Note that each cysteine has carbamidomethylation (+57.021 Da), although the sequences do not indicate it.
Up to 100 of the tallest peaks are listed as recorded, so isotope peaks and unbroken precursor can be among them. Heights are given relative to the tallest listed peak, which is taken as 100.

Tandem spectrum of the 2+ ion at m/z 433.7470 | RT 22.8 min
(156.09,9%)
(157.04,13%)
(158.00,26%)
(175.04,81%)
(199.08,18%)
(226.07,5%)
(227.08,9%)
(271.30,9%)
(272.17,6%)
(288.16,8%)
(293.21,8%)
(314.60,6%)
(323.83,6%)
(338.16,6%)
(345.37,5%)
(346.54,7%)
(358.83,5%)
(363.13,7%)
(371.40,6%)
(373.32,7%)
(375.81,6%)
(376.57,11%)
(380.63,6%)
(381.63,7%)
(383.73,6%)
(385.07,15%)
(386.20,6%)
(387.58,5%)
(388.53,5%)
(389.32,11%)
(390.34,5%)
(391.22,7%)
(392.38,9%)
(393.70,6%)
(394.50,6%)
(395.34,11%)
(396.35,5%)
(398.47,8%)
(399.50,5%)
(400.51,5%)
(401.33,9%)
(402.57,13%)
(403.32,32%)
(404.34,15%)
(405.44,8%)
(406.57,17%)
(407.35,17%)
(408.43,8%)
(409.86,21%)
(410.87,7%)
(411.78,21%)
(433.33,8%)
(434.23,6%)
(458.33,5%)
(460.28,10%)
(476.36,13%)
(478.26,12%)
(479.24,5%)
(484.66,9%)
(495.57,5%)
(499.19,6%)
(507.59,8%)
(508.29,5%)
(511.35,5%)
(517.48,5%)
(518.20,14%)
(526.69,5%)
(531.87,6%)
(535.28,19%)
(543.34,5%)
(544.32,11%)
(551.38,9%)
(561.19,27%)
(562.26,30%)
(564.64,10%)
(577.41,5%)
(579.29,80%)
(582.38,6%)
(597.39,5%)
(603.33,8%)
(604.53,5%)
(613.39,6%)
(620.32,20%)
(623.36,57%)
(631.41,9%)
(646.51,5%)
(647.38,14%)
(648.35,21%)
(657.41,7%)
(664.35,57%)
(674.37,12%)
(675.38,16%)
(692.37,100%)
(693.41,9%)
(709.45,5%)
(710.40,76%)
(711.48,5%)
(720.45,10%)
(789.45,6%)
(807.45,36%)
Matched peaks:
m/z 175.04: y(1)
m/z 226.07: b(2)-H2O
m/z 227.08: b(2)-NH3
m/z 288.16: y(2)
m/z 363.13: a(3)
m/z 389.32: y(3)
m/z 391.22: b(3)
m/z 458.33: y(4)-H2O
m/z 460.28: b(4)-H2O
m/z 476.36: y(4)
m/z 478.26: b(4)
m/z 479.24: b(4) isotope
m/z 561.19: b(5)-H2O
m/z 562.26: b(5)-NH3
m/z 579.29: b(5)
m/z 623.36: y(5)
m/z 674.37: b(6)-H2O
m/z 675.38: b(6)-NH3
m/z 692.37: b(6)
m/z 693.41: b(6) isotope
m/z 710.40: y(6)
m/z 711.48: y(6) isotope
Suggested sequence: RSFSTIR, probability 99%
Elemental formula: C37H63N13O11
Calculated monoisotopic mass: 865.4770 Da
Backbone bonds with an ion: 6 of 6
Measured neutral mass: 865.479 Da

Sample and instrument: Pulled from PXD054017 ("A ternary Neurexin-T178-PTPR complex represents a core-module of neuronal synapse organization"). The study covers Mus musculus and Rattus norvegicus. Sample details: material: brain membrane fraction; treatment: affinity purification with anti-CAC1E; method: Orbitrap Elite, CID top10. The protease used was trypsin. Fragmentation mode: CID. The fragment scans are low resolution (about ±0.5 m/z).